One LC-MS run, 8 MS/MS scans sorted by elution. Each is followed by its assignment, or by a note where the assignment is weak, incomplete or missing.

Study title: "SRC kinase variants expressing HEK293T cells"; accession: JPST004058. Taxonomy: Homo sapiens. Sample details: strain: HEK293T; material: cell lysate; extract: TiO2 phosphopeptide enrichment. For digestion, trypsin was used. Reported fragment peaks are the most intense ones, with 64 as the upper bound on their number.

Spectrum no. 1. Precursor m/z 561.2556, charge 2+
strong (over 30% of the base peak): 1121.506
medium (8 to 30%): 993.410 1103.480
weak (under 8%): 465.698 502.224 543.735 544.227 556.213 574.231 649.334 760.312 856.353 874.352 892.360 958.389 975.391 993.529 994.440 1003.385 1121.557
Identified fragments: y5 at 649.334 | y6 +Y[Phospho] at 892.360 | y7 +T at 993.410 | b4 at 574.231 | b5 +W at 760.312 | b6 +N at 874.352 | b7 +T at 975.391 | b4-H2O at 556.213 | b6-H2O at 856.353 | b7-NH3 at 958.389 | precursor at 1121.506
Best hit: KTY[Phospho]TWNTK
Confidence: 99%
Calculated mass: 1120.4954 Da; Bonds covered: 7 of 7; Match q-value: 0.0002; From protein: Pre-mRNA-processing factor 40 homolog A (PRPF40A, O75400); Species: Homo sapiens; Order taken from the database: none

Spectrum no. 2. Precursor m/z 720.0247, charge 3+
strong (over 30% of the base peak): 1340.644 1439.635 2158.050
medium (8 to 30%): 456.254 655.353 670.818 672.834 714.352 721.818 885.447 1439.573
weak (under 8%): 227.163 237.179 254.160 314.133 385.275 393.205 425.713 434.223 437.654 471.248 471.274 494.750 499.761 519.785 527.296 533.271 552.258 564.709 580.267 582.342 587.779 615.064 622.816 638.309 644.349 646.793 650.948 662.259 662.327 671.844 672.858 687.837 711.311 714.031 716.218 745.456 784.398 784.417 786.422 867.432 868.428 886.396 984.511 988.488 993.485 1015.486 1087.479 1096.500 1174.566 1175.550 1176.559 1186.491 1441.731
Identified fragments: y6 at 745.456 | y7 +Y[Phospho] at 988.488 | y7^2+ at 494.750 | y8^2+ +D at 552.258 | y9 +A at 1174.566 | y9^2+ at 587.779 | y11^2+ +TV at 687.837 | b4 at 456.254 | b5 +A at 527.296 | b6 +Q at 655.353 | b7 +E at 784.398 | b8 +T at 885.447 | b9 +V at 984.511 | b8-H2O at 867.432 | b8-NH3 at 868.428 | b8-H2O^2+ at 434.223 | precursor-H2O^3+ at 714.031 | precursor-NH3^3+ at 714.352 | precursor at 2158.050
Best hit: RVEAAQETVADY[Phospho]QQTIKK
Confidence: 99%
Calculated mass: 2157.0467 Da; Bonds covered: 9 of 17; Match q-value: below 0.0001; From protein: Dynactin subunit 1 (DCTN1, Q14203); Species: Homo sapiens; Order taken from the database: R1-A4, Q13-K18

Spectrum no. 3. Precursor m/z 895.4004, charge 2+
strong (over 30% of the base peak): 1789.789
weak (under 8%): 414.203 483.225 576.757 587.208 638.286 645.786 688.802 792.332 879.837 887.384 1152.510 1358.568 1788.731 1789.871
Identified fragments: y10 at 1152.510 | y10^2+ at 576.757 | y12^2+ +SH at 688.802 | b4 at 414.203 | b6 +SH at 638.286 | y12-H2O at 1358.568 | b5-H2O at 483.225 | precursor at 1789.789
Best hit: NDIASHPPVEGSY[Phospho]APR
Confidence: 40%
Alternative assignments: NDIASHPPVEGS[Phospho]YAPR (prob. 20%)
Positional isomers that this scan does not fully resolve.

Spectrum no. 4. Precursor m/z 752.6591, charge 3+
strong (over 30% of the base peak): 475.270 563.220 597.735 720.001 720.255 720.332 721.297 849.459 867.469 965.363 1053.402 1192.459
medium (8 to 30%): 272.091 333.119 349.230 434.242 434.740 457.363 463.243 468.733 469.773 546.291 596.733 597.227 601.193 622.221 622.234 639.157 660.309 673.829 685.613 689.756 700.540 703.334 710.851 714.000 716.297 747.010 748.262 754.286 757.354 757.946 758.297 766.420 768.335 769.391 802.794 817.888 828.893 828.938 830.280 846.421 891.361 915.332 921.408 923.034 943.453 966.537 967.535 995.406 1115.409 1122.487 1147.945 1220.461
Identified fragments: y5 at 622.221 | y6 +V at 721.297 | y8 +DE at 965.363 | y14^2+ at 802.794 | b7 at 766.420 | b8 +T at 867.469 | b8^2+ at 434.242 | b9 +V at 966.537 | b14^2+ at 768.335 | b15^2+ +V at 817.888 | y10-H2O^2+ at 601.193 | y11-H3PO4 at 1192.459 | y11-H3PO4^2+ at 596.733 | b8-H2O at 849.459 | precursor-H3PO4^3+ at 720.001 | precursor-H3PO4^3+ isotope at 720.332 | b9 isotope at 967.535
Best hit: AVRPEVNTVAS[Phospho]SDEVC[Carbamidomethyl]DGDR
Confidence: 50%
Alternative assignments: AVRPEVNTVASS[Phospho]DEVC[Carbamidomethyl]DGDR (prob. 40%)
Positional isomers that this scan does not fully resolve.
From protein: Lysine-specific demethylase PHF2 (PHF2, O75151); Species: Homo sapiens

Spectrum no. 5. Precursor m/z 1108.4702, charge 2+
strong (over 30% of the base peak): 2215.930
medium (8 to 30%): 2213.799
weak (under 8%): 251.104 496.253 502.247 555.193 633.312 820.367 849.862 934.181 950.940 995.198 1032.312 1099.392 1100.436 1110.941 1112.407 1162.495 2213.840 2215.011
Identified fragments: y4 at 496.253 | y5 +H at 633.312 | y15-H2O^2+ at 849.862 | precursor at 2215.930
Best hit: AEDPSQPDS[Phospho]AGYTALHYASR
Confidence: 20%
Alternative assignments: AEDPSQPDSAGY[Phospho]TALHYASR (prob. 15%); AEDPSQPDSAGYT[Phospho]ALHYASR (prob. 15%); AEDPS[Phospho]QPDSAGYTALHYASR (prob. 5%)
Positional isomers that this scan does not fully resolve.

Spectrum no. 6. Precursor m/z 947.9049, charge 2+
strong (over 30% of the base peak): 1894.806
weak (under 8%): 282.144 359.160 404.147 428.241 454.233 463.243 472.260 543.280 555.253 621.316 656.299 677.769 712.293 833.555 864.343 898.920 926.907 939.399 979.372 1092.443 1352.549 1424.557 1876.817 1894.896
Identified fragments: y3 +C[Carbamidomethyl]KR at 463.243 | y5 +AS at 621.316 | y6 +Y[Phospho] at 864.343 | y7 +D at 979.372 | y8 +I at 1092.443 | y10 +ME at 1352.549 | y11^2+ +A at 712.293 | b4 at 359.160 | b6 +IA at 543.280 | b5-H2O at 454.233 | b7-H2O at 656.299 | precursor-H3PO4^2+ at 898.920 | precursor-NH3^2+ at 939.399 | precursor at 1894.806
Best hit: ATEGIAMEIDY[Phospho]ASC[Carbamidomethyl]KR
Confidence: 98%
Calculated mass: 1893.8002 Da; Bonds covered: 8 of 15; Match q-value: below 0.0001; From protein: Paired amphipathic helix protein Sin3a (SIN3A, Q96ST3); Species: Homo sapiens; Order taken from the database: A1-G4, M7-E8, A12-S13, C14-R16

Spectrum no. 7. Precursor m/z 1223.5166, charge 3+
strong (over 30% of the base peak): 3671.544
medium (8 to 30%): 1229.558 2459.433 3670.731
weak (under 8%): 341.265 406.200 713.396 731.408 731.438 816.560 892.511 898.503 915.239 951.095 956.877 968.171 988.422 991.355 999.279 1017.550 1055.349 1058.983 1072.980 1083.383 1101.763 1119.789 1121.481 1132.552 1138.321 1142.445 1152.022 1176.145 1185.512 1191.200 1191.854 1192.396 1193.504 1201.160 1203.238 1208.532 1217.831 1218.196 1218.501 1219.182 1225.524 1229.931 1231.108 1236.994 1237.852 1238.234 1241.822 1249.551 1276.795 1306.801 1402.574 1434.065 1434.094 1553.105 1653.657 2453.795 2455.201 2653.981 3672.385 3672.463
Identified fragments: y4 at 406.200 | y26^2+ at 1434.065 | b7 at 731.408 | b26^2+ at 1402.574 | b7-H2O at 713.396 | precursor-NH3^3+ at 1217.831
Best hit: AALLAQYADVTDEEDEADEKDDS[Phospho]GATTMNIGSDK
Confidence: 25%
Alternative assignments: AALLAQYADVTDEEDEADEKDDSGAT[Phospho]TMNIGSDK (prob. 15%); AALLAQYADVTDEEDEADEKDDSGATT[Phospho]MNIGSDK (prob. 10%); AALLAQYADVT[Phospho]DEEDEADEKDDSGATTMNIGSDK (prob. 5%)
Positional isomers that this scan does not fully resolve.

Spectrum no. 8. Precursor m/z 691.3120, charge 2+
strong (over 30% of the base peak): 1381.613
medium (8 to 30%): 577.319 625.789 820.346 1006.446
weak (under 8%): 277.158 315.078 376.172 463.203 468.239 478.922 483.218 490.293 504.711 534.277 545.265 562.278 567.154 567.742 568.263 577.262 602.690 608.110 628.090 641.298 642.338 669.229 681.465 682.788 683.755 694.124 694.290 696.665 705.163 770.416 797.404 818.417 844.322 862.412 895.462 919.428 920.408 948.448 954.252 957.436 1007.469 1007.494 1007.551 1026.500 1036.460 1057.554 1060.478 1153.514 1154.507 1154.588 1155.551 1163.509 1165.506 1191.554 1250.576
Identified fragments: y4 at 490.293 | y5 +S at 577.319 | y6 +Y[Phospho] at 820.346 | y7 +V at 919.428 | y8 +S at 1006.446 | y9 +F at 1153.514 | y9^2+ at 577.262 | y10 +P at 1250.576 | y10^2+ at 625.789 | b3 +MPF at 376.172 | b4 +S at 463.203 | b5 +V at 562.278 | y9-H2O^2+ at 568.263 | a5 at 534.277 | precursor-NH3^2+ at 682.788 | precursor at 1381.613
Best hit: MPFSVY[Phospho]STLEK
Confidence: 99%
Calculated mass: 1380.6037 Da; Bonds covered: 7 of 10; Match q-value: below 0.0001; Order taken from the database: T8-K11